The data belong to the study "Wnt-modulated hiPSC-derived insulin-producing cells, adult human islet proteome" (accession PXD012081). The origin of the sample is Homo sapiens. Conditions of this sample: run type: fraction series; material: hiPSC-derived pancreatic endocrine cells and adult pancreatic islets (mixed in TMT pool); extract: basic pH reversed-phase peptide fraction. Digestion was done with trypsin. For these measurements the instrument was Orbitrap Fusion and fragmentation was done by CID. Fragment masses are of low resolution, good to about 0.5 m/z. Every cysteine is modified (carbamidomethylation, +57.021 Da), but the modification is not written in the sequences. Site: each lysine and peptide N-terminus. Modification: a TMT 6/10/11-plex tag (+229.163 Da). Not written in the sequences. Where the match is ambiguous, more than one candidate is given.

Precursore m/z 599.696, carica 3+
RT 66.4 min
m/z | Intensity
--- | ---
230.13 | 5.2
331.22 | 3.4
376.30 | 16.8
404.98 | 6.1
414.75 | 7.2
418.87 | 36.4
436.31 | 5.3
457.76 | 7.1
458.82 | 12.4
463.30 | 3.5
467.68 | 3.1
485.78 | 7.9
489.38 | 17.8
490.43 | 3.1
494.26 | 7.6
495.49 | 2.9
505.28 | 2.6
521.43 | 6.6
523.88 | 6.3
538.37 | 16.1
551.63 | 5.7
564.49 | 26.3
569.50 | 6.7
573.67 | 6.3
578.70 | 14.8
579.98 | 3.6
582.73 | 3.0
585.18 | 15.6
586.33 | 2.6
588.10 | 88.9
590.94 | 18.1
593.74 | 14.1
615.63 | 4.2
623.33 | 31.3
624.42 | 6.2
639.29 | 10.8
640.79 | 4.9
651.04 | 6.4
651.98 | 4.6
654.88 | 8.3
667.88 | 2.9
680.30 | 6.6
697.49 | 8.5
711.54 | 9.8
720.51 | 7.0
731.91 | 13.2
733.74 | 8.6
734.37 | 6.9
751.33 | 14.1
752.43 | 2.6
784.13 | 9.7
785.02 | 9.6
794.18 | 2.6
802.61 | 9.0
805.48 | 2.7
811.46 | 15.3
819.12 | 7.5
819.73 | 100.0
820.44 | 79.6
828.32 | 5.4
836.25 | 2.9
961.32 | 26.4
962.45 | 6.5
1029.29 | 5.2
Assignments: y1 +K = 376.30; y2 +L = 489.38; y4 +YV = 751.33; y6 +PI = 961.32; y8^2 +GR = 588.10; y10^2 +YE = 733.74; b1 +T = 331.22; b2 +Y = 494.26; b3 +E = 623.33; b4 +G = 680.30; b5 +R = 836.25; b5^2 = 418.87; b7^2 +PI = 523.88; b9^2 +YV = 654.88; b10^2 +L = 711.54; prec-H2O^3 = 593.74; y2 isotope = 490.43; b3 isotope = 624.42; y4 isotope = 752.43; y6 isotope = 962.45
Peptide matches:
1. TYEGRPIYVLK [99%]
Chemical formula: C79[13C]8H139N17[15N]2O21 | Matched intensity: 39% | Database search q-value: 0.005